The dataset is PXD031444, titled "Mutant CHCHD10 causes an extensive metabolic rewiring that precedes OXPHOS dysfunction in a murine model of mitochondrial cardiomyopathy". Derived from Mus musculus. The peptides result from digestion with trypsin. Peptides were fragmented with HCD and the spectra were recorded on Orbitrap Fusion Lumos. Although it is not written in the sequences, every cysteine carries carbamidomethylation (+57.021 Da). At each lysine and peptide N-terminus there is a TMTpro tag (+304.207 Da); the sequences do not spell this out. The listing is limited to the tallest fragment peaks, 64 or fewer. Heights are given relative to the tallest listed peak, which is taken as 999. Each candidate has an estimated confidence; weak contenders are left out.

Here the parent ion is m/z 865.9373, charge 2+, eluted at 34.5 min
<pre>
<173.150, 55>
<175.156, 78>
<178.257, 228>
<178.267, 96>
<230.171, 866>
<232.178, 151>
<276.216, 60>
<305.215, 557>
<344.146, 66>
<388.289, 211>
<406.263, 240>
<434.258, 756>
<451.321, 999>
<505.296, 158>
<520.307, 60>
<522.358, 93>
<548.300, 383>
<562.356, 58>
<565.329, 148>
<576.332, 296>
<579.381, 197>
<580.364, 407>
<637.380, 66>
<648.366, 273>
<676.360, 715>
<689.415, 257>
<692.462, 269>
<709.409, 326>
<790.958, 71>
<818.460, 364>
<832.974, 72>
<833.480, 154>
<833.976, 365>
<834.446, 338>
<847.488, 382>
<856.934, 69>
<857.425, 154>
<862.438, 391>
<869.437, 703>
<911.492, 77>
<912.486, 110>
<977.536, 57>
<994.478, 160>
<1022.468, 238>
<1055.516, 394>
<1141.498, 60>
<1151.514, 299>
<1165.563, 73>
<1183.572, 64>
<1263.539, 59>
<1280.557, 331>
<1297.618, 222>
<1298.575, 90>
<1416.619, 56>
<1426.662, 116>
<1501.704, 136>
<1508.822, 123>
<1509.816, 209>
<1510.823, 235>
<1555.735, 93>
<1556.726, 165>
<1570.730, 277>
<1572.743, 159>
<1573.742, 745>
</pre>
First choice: ENQWCEEK (confidence 99%)
Mods: only the fixed ones
Elemental formula: C62[13C]14H117N15[15N]4O24S
Precursor mass error: +0.6 ppm
Explained intensity: 53%
From protein: S-phase kinase-associated protein 1 (Skp1, Q9WTX5)
Organism: Mus musculus
Neutral mass: 1729.860 Da
Residues the ladder does not order: none
Peaks accounted for: 305.215 = whole tag, 406.263 = a1, 434.258 = b1, 451.321 = y1, 520.307 = a2, 548.300 = b2, 562.356 = y2-H2O, 580.364 = y2, 648.366 = a3, 676.360 = b3, 709.409 = y3, 834.446 = a4, 856.934 = precursor-H2O^2, 857.425 = precursor-NH3^2, 862.438 = b4, 869.437 = y4, 994.478 = a5, 1022.468 = b5, 1055.516 = y5, 1151.514 = b6, 1165.563 = y6-H2O, 1183.572 = y6, 1263.539 = b7-NH3, 1280.557 = b7, 1297.618 = y7